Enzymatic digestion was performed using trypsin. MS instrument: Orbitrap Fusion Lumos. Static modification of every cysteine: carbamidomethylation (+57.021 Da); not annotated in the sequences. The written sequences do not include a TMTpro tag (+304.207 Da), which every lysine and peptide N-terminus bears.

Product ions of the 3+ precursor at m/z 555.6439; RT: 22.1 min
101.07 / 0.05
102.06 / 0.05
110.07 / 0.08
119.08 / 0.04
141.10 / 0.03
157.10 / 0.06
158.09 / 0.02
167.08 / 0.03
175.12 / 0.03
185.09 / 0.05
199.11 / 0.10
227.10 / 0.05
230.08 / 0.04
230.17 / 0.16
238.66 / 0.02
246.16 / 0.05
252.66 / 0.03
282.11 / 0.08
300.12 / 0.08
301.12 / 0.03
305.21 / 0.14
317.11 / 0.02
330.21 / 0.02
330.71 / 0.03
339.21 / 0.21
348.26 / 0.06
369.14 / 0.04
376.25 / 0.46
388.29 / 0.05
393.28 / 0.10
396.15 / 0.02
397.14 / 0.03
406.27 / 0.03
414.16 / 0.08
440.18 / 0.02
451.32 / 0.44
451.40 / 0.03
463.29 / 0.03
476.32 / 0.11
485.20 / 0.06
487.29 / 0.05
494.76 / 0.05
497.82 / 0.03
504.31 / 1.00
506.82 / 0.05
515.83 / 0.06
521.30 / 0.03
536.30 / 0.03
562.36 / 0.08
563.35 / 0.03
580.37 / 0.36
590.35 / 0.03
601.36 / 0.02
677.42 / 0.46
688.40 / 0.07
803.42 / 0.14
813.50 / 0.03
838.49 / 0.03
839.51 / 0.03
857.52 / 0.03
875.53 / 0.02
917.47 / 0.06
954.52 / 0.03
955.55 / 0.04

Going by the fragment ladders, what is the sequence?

The precursor sits at m/z 555.6439 with charge 3+, so the neutral mass is 1663.910 Da.

y fragments, read from the C-terminus, starting with one water and one proton (19.018):
y1 451.32: +432.30 = K(+304.21)
y2 580.37: +129.05 = E
y3 677.42: +97.05 = P
How far from the last y ion to MH+? 987.50 = a stretch of undetermined residues

Start at 1.007 (a proton) and follow the b series from the N-terminus:
b1 376.25: +375.24 = A with the terminal +304.21
b2 504.31: +128.06 = Q
b3 601.36: +97.05 = P
b4 688.40: +87.04 = S
b5 803.42: +115.02 = D
b6 917.47: +114.05 = N

Joining the ladders at b 917.47 and y 677.42: 71.03 = A

Matched to AQPSDNAPEK, 1663.903 Da calc.

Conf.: 99%
Explained peaks:
451.32	y1
580.37	y2
677.42	y3
339.21	y3++
376.25	b1
504.31	b2
601.36	b3
688.40	b4
803.42	b5
917.47	b6
562.36	y2-H2O
330.21	y3-H2O++
487.29	b2-NH3
348.26	a1
476.32	a2
157.10	internal PS-CO
167.08	internal PS-H2O
185.09	internal PS
199.11	internal PE-CO
227.10	internal PE
230.08	internal DN
282.11	internal PSD-H2O
300.12	internal PSD
317.11	internal SDN
414.16	internal PSDN
485.20	internal PSDNA
101.07	immonium Q
102.06	immonium E
305.21	whole tag